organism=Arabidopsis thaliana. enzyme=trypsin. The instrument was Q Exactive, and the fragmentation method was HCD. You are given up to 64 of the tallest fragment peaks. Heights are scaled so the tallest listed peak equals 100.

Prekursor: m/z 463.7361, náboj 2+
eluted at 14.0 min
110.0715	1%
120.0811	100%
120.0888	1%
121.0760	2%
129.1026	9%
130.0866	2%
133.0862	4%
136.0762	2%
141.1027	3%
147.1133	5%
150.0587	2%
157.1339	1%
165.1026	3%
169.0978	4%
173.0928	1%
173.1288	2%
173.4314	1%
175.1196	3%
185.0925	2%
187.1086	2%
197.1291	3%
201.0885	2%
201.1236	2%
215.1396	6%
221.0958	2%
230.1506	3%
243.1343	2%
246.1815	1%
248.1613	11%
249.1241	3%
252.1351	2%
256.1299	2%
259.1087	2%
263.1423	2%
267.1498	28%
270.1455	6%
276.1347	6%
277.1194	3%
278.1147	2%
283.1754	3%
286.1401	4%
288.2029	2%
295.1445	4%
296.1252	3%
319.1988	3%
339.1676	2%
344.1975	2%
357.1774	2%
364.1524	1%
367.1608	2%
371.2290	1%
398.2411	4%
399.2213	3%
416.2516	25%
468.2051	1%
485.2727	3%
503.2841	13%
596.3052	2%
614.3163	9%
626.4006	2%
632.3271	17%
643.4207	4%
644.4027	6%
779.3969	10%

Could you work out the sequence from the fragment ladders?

The precursor m/z of 463.7361 at charge 2+ translates to a neutral mass of 925.458 Da.

y series | from C-terminus | start H2O + H+ (19.018):
y1 147.1133: +128.0955 = K
y2 248.1613: +101.0480 = T
y3 319.1988: +71.0375 = A
y4 416.2516: +97.0528 = P
y5 503.2841: +87.0325 = S
y6 632.3271: +129.0430 = E
y7 779.3969: +147.0698 = F
From the last y ion to the intact peptide (MH+): 147.07 = F

This spectrum was matched to FFESPATK, which has a computed mass of 925.455 Da.

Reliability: 0.99
Peak assignments: 120.0811 is immonium F, 267.1498 is a2, 416.2516 is y4, 632.3271 is y6, 503.2841 is y5, 248.1613 is y2, 779.3969 is y7, 614.3163 is y6-18, 129.1026 is y1-18, 270.1455 is internal PAT, 147.1133 is y1, 169.0978 is internal PA, 398.2411 is y4-18, 295.1445 is b2, 230.1506 is y2-18, 485.2727 is y5-18, 141.1027 is internal PA-28, 249.1241 is internal FE-28, 277.1194 is internal FE, 399.2213 is y4-17, 319.1988 is y3, 130.0866 is y1-17, 252.1351 is internal PAT-18, 357.1774 is internal SPAT, 256.1299 is internal SPA, 259.1087 is internal FE-18, 185.0925 is internal SP, 364.1524 is internal FES, 173.0928 is internal AT